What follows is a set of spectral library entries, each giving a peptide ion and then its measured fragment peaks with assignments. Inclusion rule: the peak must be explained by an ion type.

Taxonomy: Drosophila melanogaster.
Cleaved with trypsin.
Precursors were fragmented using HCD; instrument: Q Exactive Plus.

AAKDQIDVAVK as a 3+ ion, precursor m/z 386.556
84.045=6.7 = immonium Q-NH3
84.081=30.3 = immonium K-NH3
86.097=100.0 = immonium L/I
115.087=23.0 = a(2)
129.103=53.4 = y(1)-H2O
130.086=15.7 = y(1)-NH3
143.082=12.9 = b(2)
143.118=4.9 = int VA-CO
147.113=34.2 = y(1)
171.113=7.1 = int VA
187.108=7.6 = int DV-CO
200.140=6.8 = int AK
215.103=11.7 = int DV
244.093=4.2 = int DQ
244.129=4.5 = int KD
246.181=19.5 = y(2)
249.122=4.2 = b(5)-NH3 2+
286.140=24.0 = int DVA
317.218=24.2 = y(3)
416.287=19.9 = y(4)
496.251=4.9 = b(5)-H2O
497.234=4.6 = b(5)-NH3
499.780=4.8 = y(9)-NH3 2+
508.293=12.0 = y(9) 2+
514.262=29.2 = b(5)
531.314=39.1 = y(5)
543.812=15.1 = y(10) 2+
644.399=5.3 = y(6)
742.373=5.9 = b(7)
887.483=10.1 = y(8)
Match probability: 99%

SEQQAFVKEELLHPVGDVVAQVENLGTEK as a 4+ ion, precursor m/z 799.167
228.134=4.0 = int QV
369.177=5.7 = int PVGD
377.203=5.8 = y(3)
434.225=19.1 = y(4)
468.246=4.9 = int PVGDV
500.260=12.1 = y(9)-H2O 2+
544.236=6.8 = b(5)
547.309=9.9 = y(5)
661.352=22.8 = y(6)
691.306=5.8 = b(6)
770.894=4.1 = y(15)-NH3 2+
772.385=10.9 = y(7)-H2O
773.375=4.8 = y(7)-NH3
790.394=70.2 = y(7)
868.454=5.5 = b(15) 2+
889.463=60.3 = y(8)
954.479=54.2 = b(17) 2+
995.506=3.8 = b(18)-NH3 2+
999.510=4.3 = y(9)-H2O
1000.496=16.5 = y(9)-NH3
1004.013=100.0 = b(18) 2+
1017.521=24.0 = y(9)
1053.546=55.8 = b(19) 2+
1088.559=21.7 = y(10)
1153.095=17.9 = b(21) 2+
1402.725=6.3 = b(12)
1539.782=16.2 = b(13)
Match probability: 99%

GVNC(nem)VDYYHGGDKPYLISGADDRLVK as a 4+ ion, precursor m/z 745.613
271.140=16.8 = b(3)
315.112=35.1 = int NC(nem)-CO
343.107=34.0 = int NC(nem)
374.208=10.0 = int PYL
442.177=13.5 = int VNC(nem)
515.367=10.2 = y(4)
630.396=16.3 = y(5)
647.678=13.7 = y(18) 3+
702.033=15.0 = y(19) 3+
723.903=20.6 = y(13) 2+
741.361=10.9 = parent-NH3 4+
756.389=11.5 = y(20) 3+
787.948=10.0 = y(14) 2+
794.729=56.8 = y(21) 3+
816.453=13.7 = y(7)
827.752=61.9 = y(22) 3+
873.480=33.7 = y(8)
902.484=32.4 = y(17) 2+
903.771=44.1 = y(23) 3+
941.785=100.0 = y(24) 3+
960.511=74.7 = y(9)
971.013=40.0 = y(18) 2+
1052.545=19.2 = y(19) 2+
1073.595=35.7 = y(10)
1134.076=9.8 = y(20) 2+
1186.680=11.7 = y(11)
1191.590=18.9 = y(21) 2+
Match probability: 99%

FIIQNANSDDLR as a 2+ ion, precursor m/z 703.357
101.071=4.0 = immonium Q
120.081=39.0 = immonium F
175.119=9.7 = y(1)
233.165=100.0 = a(2)
242.150=25.6 = int IQ
243.109=4.9 = int QN
261.160=76.3 = b(2)
288.203=48.9 = y(2)
356.193=5.0 = int IQN
374.243=7.6 = b(3)
403.230=7.8 = y(3)
502.303=4.4 = b(4)
507.733=7.5 = y(9)-H2O 2+
508.229=7.6 = y(9)-NH3 2+
516.738=5.9 = y(9) 2+
518.257=4.2 = y(4)
564.768=4.3 = y(10)-NH3 2+
573.282=8.4 = y(10) 2+
605.290=12.2 = y(5)
719.332=29.6 = y(6)
790.370=29.4 = y(7)
887.384=6.8 = y(8)-NH3
904.412=80.8 = y(8)
1014.458=5.3 = y(9)-H2O
1015.444=21.8 = y(9)-NH3
1032.470=56.2 = y(9)
1128.520=4.9 = y(10)-NH3
1145.556=55.5 = y(10)
Match probability: 99%

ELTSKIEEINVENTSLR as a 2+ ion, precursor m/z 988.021
175.119=7.2 = y(1)
215.139=4.7 = a(2)
216.134=8.0 = int SK
243.135=3.6 = b(2)
317.182=7.3 = int TSK
326.172=3.4 = b(3)-H2O
413.203=4.6 = b(4)-H2O
559.308=7.5 = b(5)
590.326=6.8 = y(5)
654.382=10.5 = b(6)-H2O
672.393=16.0 = b(6)
719.369=11.5 = y(6)
772.918=8.3 = y(13) 2+
816.433=7.3 = y(14) 2+
818.440=5.6 = y(7)
866.959=9.4 = y(15) 2+
923.498=100.0 = y(16) 2+
930.478=6.8 = b(8)
932.480=19.1 = y(8)
979.018=34.1 = parent-H2O 2+
1043.560=4.6 = b(9)
1045.564=13.3 = y(9)
1174.606=13.0 = y(10)
1303.651=33.9 = y(11)
1416.734=31.8 = y(12)
1544.833=3.8 = y(13)
Match probability: 99%